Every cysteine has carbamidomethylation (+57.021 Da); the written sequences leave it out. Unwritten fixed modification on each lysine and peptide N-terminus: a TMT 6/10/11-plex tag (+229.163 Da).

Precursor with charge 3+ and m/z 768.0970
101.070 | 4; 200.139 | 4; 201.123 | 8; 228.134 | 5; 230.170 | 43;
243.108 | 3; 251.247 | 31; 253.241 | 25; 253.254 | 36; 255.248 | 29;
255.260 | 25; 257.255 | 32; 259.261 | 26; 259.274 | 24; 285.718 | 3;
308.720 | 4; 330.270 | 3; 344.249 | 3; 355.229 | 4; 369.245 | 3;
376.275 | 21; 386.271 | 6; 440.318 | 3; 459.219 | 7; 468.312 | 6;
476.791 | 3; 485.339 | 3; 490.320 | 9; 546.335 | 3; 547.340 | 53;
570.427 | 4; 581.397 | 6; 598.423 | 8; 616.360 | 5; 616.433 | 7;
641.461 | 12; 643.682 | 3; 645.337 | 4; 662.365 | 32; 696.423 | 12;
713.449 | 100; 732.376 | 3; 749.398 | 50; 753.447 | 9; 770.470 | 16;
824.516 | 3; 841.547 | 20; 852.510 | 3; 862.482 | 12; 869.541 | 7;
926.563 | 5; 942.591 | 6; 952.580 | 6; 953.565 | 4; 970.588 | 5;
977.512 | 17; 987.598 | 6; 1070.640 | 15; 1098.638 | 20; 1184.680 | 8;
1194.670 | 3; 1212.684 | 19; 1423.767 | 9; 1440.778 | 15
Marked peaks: 376.275 (y1 +K), 490.320 (y2 +N), 547.340 (y3 +G), 662.365 (y4 +N(deam)), 749.398 (y5 +S), 862.482 (y6 +I), 977.512 (y7 +D), 386.271 (b1 +R), 485.339 (b2 +V), 598.423 (b3 +L), 713.449 (b4 +N(deam)), 770.470 (b5 +G), 869.541 (b6 +V), 970.588 (b7 +T), 1098.638 (b8 +Q), 1212.684 (b9 +N), 645.337 (y4-NH3), 732.376 (y5-NH3), 468.312 (b2-NH3), 581.397 (b3-NH3), 696.423 (b4-NH3), 753.447 (b5-NH3), 852.510 (b6-NH3), 952.580 (b7-H2O), 953.565 (b7-NH3), 476.791 (b7-H2O 2+), 1194.670 (b9-H2O), 1423.767 (b11-NH3), 570.427 (a3), 841.547 (a6), 942.591 (a7), 200.139 (int(NL-CO)), 201.123 (int(VT)), 228.134 (int(NL)), 243.108 (int(QN)), 101.070 (Imm-Q), 230.170 (whole tag)
Matches:
- RVLN(deam)GVTQNLDISN(deam)GNK	99%
Molecular formula: C92[13C]8H170N26[15N]2O33
Monoisotopic mass: 2301.2694 Da
Precursor error: -0.1 ppm
Bonds covered: 16 of 16
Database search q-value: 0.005
Protein match: Hemicentin (MGAL_10B047027, A0A8B6FU41)
Protein positions: 1278-1294
Protein's organism: Mytilus galloprovincialis
Order taken from the database: none

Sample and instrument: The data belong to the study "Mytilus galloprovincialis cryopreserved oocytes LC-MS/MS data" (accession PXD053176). The sample derives from Mytilus galloprovincialis. Conditions of this sample: material: oocytes; multiplexed conditions: seawater control, DMSO 1.5 M, ethylene glycol 1.5 M, each cryoprotectant with flash freezing or monitored slow freezing; fraction: 3. enzyme=trypsin. Instrument | LTQ Orbitrap Elite.